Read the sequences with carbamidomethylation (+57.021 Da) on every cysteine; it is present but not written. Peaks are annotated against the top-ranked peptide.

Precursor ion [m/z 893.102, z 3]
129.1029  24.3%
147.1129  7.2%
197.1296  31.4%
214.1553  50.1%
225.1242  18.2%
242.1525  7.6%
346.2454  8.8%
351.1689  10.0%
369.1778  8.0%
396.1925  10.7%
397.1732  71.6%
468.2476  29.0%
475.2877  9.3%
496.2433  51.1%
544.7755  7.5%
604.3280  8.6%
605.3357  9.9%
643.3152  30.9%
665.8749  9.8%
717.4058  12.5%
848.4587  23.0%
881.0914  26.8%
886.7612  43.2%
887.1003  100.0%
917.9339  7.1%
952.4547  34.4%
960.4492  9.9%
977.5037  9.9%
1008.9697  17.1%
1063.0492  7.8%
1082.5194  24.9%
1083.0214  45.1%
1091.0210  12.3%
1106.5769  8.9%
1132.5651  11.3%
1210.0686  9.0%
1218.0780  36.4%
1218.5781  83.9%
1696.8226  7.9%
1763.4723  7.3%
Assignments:
mz,ion
129.1029,y1-H2O+
147.1129,y1+
214.1553,a2+
225.1242,b2-NH3+
242.1525,b2+
346.2454,y3+
396.1925,b4-H2O+
397.1732,b4-NH3+
475.2877,y4+
496.2433,b5-NH3+
544.7755,y9-NH3++
604.3280,y5+
605.3357,y5+ isotope
643.3152,b6-NH3+
717.4058,y6+
848.4587,y7+
886.7612,p-H2O+++
887.1003,p-NH3+++
952.4547,y16++
977.5037,y8+
1008.9697,y17++
1082.5194,y18++
1083.0214,y18++ isotope
1218.0780,y21++
1218.5781,y21++ isotope
Possible sequences:
* QIGDVFISHSQEETQEMLEEAKK via the M+1 peak, fairly high
Modified residues: none
Protein's organism: Homo sapiens
Precursor neutral mass: 2676.284 Da (M+1 peak)
Order taken from the database: Q1-I2, G3-V5, S8-Q15, A21-K22

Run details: The sample derives from Homo sapiens. Precursors were fragmented using HCD.